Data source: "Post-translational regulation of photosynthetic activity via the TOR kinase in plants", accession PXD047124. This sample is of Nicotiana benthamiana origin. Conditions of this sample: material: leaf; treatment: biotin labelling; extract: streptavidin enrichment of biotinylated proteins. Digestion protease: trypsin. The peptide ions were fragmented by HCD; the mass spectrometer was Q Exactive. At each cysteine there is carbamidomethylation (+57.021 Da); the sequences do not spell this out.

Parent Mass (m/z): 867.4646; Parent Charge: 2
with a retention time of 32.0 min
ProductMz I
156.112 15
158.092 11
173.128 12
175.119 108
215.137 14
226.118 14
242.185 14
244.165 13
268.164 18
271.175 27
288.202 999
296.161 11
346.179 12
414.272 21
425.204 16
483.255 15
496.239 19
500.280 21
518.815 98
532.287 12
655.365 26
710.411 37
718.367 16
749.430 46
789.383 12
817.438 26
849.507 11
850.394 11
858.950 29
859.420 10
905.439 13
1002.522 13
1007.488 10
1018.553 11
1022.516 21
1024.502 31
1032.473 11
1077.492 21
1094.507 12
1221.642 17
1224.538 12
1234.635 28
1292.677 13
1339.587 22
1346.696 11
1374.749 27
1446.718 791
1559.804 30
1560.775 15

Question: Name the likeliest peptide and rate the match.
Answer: [Gln->pyro-Glu]-QAIEASDAVRPIPDIR [almost certain]

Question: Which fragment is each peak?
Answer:
288.202: y2
1446.718: b14
175.119: y1
518.815: y9^2
710.411: y6
1024.502: b10
1559.804: b15
858.950: parent-NH3^2
1234.635: b12
271.175: y2-NH3
655.365: y12^2
500.280: y4
496.239: b5
268.164: a3
425.204: b4
483.255: y4-NH3
296.161: b3
850.394: b9-H2O
158.092: y1-NH3

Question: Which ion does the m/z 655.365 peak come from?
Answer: The peak at m/z 655.365 comes from y12^2, that is, the last 12 residues (ASDAVRPIPDIR), charge 2+.

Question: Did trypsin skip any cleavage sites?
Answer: Missed sites: 0.

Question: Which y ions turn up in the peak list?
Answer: y1, y2, y4, y6, y9 and y12.

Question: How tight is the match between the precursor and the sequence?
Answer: The calculated value is m/z 867.4627, and the resulting error is +2.2 ppm.